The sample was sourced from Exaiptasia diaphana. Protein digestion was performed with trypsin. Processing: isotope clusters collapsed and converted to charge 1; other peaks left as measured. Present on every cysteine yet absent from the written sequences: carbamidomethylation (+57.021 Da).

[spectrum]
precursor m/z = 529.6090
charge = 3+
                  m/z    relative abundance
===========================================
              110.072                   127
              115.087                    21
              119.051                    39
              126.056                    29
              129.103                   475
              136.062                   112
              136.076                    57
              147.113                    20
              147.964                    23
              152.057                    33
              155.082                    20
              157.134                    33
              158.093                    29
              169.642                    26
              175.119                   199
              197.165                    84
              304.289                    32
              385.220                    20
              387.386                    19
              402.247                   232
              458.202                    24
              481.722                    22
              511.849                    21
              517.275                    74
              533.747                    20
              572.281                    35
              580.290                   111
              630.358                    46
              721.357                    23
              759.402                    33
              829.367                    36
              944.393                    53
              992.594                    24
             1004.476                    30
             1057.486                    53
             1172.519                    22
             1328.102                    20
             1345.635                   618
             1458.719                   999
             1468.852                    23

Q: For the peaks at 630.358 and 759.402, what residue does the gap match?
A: Gap: 129.044 | Match: glutamate (E) | Residue mass: 129.043

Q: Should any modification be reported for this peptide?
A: None to report.

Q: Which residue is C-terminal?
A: Arginine, written R.

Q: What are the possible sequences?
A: KLADRDEEIDNLR (0.99)

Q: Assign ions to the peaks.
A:
158.093  y1-NH3
175.119  y1
385.220  y3-NH3
402.247  y3
458.202  int(ADRD)
517.275  y4
580.290  y9 2+
630.358  y5
721.357  y12-NH3 2+
759.402  y6
1345.635  y11
1458.719  y12

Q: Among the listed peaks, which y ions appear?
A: y1, y3, y4, y5, y6, y9, y11 and y12.

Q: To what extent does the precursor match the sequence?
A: Since the calculated m/z is 529.6093, the error works out to -0.5 ppm.